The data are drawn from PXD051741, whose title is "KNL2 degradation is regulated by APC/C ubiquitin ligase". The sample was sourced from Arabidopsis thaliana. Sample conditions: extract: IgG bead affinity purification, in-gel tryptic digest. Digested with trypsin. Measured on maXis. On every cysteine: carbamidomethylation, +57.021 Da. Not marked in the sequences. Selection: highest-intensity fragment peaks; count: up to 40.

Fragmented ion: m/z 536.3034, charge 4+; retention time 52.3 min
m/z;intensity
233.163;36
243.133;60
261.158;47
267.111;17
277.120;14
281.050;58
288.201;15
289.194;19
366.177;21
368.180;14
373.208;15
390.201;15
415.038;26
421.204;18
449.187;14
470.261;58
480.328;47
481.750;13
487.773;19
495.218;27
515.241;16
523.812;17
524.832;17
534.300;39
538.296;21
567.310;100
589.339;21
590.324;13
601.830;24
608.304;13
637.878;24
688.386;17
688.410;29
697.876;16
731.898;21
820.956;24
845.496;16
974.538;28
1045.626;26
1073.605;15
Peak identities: y_3 at 373.208 | y_4 at 470.261 | y_5 at 567.310 | y_9++ at 523.812 | y_11++ at 637.878 | y_15+++ at 590.324 | b_2 at 261.158 | b_12++ at 731.898 | a_2 at 233.163 | internal VEH at 366.177 | internal FLE at 390.201 | internal PPPE at 421.204 | internal LRPI at 480.328 | internal EVEH at 495.218
Top hit: LFLEVEHLDLRPIPPPEK
How sure: 0.90
PTMs: none | Calculated mass: 2141.1885 Da | Error: -1.9 ppm | Cleavages seen: 8 of 17 | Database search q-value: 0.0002